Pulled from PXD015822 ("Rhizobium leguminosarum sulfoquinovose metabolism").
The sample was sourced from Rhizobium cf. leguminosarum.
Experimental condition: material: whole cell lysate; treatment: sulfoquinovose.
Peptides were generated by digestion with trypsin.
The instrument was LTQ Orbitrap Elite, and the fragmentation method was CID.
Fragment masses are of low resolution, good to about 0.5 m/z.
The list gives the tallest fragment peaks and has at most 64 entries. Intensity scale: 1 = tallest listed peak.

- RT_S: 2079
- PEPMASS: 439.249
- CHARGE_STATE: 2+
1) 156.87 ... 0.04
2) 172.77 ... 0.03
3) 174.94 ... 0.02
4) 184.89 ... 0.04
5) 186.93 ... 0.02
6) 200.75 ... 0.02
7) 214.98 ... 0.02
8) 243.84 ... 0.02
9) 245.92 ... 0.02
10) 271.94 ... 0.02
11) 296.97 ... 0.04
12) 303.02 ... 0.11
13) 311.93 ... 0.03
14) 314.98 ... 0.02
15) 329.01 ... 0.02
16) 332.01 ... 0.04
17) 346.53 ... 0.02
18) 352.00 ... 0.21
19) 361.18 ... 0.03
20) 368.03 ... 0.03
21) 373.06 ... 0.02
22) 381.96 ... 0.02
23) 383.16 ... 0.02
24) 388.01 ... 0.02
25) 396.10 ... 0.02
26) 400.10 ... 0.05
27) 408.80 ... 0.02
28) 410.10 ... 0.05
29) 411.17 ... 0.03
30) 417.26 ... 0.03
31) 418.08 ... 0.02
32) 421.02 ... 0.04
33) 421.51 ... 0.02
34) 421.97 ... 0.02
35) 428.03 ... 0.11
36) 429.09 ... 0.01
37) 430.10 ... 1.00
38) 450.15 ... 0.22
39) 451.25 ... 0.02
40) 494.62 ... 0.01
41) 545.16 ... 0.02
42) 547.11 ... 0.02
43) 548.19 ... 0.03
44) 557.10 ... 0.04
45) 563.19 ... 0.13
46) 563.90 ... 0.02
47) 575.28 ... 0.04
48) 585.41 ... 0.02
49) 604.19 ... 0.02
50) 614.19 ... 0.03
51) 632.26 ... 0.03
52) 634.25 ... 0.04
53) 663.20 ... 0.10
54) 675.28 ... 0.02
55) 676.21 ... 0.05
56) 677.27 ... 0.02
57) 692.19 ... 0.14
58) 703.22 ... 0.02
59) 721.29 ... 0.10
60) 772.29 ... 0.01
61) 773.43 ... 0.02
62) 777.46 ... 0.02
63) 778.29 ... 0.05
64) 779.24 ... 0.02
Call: VGSAIFGAR 99%
Modifications: none
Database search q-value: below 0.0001
Measured neutral mass: 876.483 Da
Residues the ladder does not order: none
Ion assignments:
y2 245.92
y3 303.02
y4 450.15
y5 563.19
y6 634.25
y7 721.29
y7^2 361.18
y8 778.29
b4 314.98
b5 428.03
b6 575.28
b7 632.26
b8 703.22
b4-18 296.97
b5-18 410.10
b6-18 557.10
b7-18 614.19
a5 400.10
precursor-18^2 430.10
b5 M+1 429.09
y4 M+1 451.25
y8 M+1 779.24